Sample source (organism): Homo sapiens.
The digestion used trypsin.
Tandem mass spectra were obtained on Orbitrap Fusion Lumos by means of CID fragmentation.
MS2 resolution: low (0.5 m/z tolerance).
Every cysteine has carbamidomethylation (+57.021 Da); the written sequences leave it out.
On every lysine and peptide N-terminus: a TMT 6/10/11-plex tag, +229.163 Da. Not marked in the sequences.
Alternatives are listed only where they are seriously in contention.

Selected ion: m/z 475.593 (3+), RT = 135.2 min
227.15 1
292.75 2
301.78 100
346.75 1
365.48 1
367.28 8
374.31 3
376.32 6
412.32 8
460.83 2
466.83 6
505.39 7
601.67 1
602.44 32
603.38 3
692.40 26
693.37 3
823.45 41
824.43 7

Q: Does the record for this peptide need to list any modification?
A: Nope.

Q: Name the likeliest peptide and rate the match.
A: FWEMPEK (confidence 0.99)

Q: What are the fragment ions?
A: y3++ at 301.78, y4++ at 367.28, y1 at 376.32, b4++ at 412.32, b5++ at 460.83, y2 at 505.39, y3 at 602.44, y3 13C at 603.38, b3 at 692.40, b3 13C at 693.37, b4 at 823.45, b4 13C at 824.43